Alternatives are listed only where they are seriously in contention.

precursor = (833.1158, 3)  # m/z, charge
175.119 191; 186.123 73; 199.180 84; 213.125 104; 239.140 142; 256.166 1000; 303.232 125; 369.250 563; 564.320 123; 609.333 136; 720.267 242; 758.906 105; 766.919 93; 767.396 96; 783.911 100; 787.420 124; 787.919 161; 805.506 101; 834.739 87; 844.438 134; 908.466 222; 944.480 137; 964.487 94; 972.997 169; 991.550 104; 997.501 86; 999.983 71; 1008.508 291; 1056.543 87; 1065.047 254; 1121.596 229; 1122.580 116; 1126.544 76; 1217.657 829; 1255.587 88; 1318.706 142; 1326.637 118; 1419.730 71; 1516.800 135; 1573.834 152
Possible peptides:
#1 AK[+56.0262]IIAEGANGPTTPEADKIFLER, probability 90%
Mass error: +1.3 ppm; Explained intensity: 78%; Measured neutral mass: 2496.326 Da; Order taken from the database: A1-K2, G7-A8, P14-E15, A16-D17, K18-I19, F20-E22
Peak assignments:
256.166	b2
1217.657	y10
369.250	b3
1008.508	y19++
1065.047	y20++
1121.596	y21++
908.466	y17++
175.119	y1
972.997	y18++
787.919	y14++ 13C
1573.834	y14
239.140	b2-NH3
1318.706	y11
609.333	y10++
1516.800	y13
844.438	y15++
787.420	y14++
564.320	y4
758.906	y13++
991.550	y8
805.506	y6
964.487	y18-NH3++
1056.543	y20-NH3++
999.983	y19-NH3++
1419.730	y12

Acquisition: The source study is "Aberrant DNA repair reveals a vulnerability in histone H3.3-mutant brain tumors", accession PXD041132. Sampled organism(s): Homo sapiens. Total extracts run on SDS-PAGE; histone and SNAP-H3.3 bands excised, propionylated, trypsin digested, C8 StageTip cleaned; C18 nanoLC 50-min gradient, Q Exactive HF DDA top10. Conditions of this sample: strain: U2OS; material: cells (histone gel bands from total extract). Digestion was done with trypsin. The mass spectrometer used was Q Exactive HF, with HCD as the fragmentation method.